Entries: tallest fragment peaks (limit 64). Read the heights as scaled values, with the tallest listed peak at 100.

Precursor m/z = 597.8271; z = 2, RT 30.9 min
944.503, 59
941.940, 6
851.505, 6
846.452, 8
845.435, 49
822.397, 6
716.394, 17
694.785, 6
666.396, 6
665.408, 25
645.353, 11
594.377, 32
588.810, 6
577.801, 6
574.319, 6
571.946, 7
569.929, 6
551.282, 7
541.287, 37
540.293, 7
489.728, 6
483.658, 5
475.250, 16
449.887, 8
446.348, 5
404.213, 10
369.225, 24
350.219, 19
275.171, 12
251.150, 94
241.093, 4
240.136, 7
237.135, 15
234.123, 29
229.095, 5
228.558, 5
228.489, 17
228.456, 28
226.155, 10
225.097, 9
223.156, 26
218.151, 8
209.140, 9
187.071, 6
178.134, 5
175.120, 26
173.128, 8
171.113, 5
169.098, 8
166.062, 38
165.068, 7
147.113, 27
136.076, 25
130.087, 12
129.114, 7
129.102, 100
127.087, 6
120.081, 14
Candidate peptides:
  LHVEAAVAEGAK: high, 99%
Calculated monoisotopic mass: 1193.6404 Da; Precursor mass error: -0.7 ppm; Share of listed intensity explained: 55%; Cleavages seen: 11 of 11; Protein match: Serine/threonine-protein kinase N3 (PKN3, Q6P5Z2); Organism: Homo sapiens; Observed mass: 1193.640 Da
What each peak is: y1-H2O+ at 129.102; b2+ at 251.150; y10+ at 944.503; y9+ at 845.435; y11++ at 541.287; y1+ at 147.113; a2+ at 223.156; b3+ at 350.219; y8+ at 716.394; y5+ at 475.250; int. HV at 237.135; y3+ at 275.171; y1-NH3+ at 130.087; y7+ at 645.353; y4+ at 404.213; int. HV-CO at 209.140; y2+ at 218.151; y6+ at 574.319; int. EG at 187.071; int. AV at 171.113

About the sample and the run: Organism of origin: Homo sapiens. Enzyme: trypsin. Acquired on Orbitrap Exploris 480 with HCD.